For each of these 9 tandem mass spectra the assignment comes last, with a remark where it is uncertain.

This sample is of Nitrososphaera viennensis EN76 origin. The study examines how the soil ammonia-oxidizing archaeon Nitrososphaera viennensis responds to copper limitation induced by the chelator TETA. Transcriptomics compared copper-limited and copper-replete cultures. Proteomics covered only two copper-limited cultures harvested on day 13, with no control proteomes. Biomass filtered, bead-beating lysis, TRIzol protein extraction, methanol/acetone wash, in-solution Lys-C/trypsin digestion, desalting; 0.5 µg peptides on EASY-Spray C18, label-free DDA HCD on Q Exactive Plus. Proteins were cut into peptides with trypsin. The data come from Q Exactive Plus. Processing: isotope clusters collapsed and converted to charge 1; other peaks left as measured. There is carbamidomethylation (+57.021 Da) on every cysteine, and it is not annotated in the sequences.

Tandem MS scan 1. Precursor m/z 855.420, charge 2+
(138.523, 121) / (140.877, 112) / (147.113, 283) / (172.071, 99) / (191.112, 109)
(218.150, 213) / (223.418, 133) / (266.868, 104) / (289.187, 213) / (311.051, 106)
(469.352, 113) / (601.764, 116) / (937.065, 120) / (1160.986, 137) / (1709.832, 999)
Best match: KGYENTTINDVADAAK (60%); none of these (40%)
Peak annotations: 147.11 = y1, 218.15 = y2, 289.19 = y3, 1709.83 = precursor

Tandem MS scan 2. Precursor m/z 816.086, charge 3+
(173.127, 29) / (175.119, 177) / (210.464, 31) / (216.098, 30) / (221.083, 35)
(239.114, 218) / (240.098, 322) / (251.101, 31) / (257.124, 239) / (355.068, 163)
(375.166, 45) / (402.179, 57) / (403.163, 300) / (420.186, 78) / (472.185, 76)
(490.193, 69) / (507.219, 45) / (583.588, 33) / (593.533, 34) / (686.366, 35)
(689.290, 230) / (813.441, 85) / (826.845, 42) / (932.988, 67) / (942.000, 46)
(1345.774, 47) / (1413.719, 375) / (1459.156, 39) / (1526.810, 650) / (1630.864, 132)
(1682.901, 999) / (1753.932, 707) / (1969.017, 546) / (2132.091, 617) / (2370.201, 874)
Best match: no reliable match

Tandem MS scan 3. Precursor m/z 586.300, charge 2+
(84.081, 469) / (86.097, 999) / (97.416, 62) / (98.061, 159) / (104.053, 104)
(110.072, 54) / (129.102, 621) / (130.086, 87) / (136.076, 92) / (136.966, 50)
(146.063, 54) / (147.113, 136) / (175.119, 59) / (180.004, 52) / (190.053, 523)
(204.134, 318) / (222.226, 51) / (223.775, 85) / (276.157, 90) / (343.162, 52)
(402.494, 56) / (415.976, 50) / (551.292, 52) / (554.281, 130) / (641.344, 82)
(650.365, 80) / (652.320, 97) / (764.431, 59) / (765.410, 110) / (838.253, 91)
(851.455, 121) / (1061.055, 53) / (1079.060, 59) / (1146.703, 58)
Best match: not identified

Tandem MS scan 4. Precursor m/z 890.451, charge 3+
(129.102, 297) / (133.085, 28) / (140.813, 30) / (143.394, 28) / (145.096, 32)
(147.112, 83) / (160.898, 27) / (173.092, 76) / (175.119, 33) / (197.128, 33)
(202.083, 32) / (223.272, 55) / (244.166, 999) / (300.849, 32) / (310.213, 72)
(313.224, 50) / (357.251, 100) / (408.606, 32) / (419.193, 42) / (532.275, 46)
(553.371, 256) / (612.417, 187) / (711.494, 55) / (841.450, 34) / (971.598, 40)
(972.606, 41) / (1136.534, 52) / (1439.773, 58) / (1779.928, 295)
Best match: unidentified

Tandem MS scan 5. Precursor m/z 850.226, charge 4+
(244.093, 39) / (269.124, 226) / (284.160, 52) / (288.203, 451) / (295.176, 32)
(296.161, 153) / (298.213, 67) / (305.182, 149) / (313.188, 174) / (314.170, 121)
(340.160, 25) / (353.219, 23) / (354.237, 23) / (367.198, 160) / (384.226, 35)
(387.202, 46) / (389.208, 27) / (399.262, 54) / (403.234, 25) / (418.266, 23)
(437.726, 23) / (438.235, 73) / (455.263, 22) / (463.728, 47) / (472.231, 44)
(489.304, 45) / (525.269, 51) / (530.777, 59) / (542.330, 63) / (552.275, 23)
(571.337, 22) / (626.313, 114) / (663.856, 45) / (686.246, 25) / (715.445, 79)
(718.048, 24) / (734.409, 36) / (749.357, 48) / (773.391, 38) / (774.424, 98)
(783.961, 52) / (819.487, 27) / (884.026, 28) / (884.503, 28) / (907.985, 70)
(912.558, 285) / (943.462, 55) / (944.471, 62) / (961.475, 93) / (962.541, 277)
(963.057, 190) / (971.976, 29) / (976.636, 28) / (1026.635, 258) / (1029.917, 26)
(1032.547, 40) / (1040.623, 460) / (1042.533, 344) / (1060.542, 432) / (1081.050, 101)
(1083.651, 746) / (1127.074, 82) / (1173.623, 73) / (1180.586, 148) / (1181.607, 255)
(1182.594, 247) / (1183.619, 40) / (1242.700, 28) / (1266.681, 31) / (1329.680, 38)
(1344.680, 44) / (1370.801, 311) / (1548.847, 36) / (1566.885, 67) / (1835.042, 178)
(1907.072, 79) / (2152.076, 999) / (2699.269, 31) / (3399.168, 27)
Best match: NRYEPITSVISTLGTGAGLVDNVKPGGLVAIGTK (90%)
Mods: none
Share of listed intensity explained: 24%
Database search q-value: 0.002
Source protein: protein-synthesizing GTPase (eif2g, A0A060HNT1)
Protein's organism: Nitrososphaera viennensis
Peak annotations: 305.18 = y3, 418.27 = y4, 489.30 = y5, 912.56 = y10, 819.49 = y17^2+, 962.54 = y21^2+, 773.39 = b6, 387.20 = b6^2+, 437.73 = b7^2+, 961.48 = b8, 1060.54 = b9, 530.78 = b9^2+, 1173.62 = b10, 1907.07 = y21-NH3, 943.46 = b8-H2O, 472.23 = b8-H2O^2+, 1042.53 = b9-H2O, 1344.68 = b12-NH3, 1032.55 = a9, 944.47 = b8-H2O isotope

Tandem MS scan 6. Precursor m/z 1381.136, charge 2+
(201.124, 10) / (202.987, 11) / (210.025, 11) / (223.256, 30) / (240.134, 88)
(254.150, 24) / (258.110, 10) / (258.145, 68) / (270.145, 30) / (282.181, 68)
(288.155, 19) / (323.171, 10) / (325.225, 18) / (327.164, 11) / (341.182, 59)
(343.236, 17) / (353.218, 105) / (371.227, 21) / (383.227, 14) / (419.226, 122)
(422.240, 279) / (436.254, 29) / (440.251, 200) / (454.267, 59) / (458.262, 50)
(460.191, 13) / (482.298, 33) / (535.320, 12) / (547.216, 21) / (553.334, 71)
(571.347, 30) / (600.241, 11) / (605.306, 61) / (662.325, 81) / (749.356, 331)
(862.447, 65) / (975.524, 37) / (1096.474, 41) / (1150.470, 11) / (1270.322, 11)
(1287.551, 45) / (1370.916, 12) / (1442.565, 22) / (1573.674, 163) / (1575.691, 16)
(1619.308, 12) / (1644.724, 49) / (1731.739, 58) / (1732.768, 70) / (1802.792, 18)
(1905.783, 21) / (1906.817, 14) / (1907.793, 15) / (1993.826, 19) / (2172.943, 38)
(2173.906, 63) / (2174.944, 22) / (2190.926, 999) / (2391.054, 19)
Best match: none found

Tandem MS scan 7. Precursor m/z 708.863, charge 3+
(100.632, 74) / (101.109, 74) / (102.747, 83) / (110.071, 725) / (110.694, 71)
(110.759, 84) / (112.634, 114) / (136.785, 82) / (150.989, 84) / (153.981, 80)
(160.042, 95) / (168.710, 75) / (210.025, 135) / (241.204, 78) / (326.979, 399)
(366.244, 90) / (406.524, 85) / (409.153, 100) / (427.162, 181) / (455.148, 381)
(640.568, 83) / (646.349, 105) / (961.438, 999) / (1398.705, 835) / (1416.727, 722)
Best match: unknown

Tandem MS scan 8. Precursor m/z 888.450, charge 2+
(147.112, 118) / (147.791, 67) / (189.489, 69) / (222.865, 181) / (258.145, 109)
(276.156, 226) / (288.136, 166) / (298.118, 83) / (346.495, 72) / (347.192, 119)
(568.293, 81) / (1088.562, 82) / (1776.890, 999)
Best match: EWASTLSGREQLAAEK (90%)
Mods: none
Share of listed intensity explained: 38%
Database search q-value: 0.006
Source protein: Archaeal thermosome (thsA, A0A060HVX6)
Protein's organism: Nitrososphaera viennensis
Peak annotations: 147.11 = y1, 276.16 = y2, 347.19 = y3, 1088.56 = y10, 258.15 = y2-H2O, 298.12 = b2-H2O, 288.14 = a2

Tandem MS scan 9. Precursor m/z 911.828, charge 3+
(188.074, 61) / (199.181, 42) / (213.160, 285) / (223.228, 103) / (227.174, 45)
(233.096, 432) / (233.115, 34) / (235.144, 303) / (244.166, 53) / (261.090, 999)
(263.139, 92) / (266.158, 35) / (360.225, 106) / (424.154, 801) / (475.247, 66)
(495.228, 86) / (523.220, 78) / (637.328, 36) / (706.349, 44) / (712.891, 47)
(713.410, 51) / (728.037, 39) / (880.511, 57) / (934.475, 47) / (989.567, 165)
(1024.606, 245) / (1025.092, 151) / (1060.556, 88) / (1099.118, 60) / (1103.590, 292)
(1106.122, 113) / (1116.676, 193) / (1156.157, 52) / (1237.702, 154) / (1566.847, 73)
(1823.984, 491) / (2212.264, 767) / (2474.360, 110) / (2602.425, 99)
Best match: none found